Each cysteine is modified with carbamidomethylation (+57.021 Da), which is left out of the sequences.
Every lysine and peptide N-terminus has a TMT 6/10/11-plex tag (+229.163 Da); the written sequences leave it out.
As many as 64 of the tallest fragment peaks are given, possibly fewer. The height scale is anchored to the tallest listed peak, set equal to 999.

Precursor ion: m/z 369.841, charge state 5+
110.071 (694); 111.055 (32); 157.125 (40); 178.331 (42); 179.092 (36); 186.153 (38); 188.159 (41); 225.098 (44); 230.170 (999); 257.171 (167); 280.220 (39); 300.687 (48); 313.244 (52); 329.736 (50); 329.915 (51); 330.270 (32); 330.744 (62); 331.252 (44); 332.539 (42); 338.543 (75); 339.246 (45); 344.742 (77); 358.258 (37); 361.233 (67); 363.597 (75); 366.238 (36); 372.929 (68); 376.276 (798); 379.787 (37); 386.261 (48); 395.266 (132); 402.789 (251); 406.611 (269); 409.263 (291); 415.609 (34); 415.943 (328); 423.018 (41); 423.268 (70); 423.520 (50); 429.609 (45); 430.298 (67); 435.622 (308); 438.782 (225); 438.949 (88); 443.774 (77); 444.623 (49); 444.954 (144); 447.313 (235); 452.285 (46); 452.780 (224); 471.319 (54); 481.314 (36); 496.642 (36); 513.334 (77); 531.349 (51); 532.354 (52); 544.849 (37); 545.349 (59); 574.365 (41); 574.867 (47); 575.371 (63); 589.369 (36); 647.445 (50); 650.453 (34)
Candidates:
  KTESHKAK [99%]
Mods: only the fixed ones; Calculated monoisotopic mass: 1844.1655 Da; Explained intensity: 49%; From protein: Histone H2A type 2-C (H2AC20, Q16777); Residues: 120-127; Taxon: Homo sapiens; Neutral mass: 1844.169 Da; Order not fixed by the main ion series: K1-T2
Fragment ions: [(376.276, "y1"), (447.313, "y2"), (402.789, "y3++"), (471.319, "y4++"), (344.742, "b2++"), (409.263, "b3++"), (452.780, "b4++"), (443.774, "b4-H2O++"), (366.238, "precursor-H2O^5"), (110.071, "H immonium"), (230.170, "intact tag")]

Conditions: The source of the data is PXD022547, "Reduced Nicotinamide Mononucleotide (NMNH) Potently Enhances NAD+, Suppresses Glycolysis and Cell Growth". The biological material was derived from Homo sapiens. Sample details: material: cultured cells. Proteins were proteolysed with trypsin. Spectra were acquired by HCD fragmentation; the instrument was Orbitrap Fusion Lumos.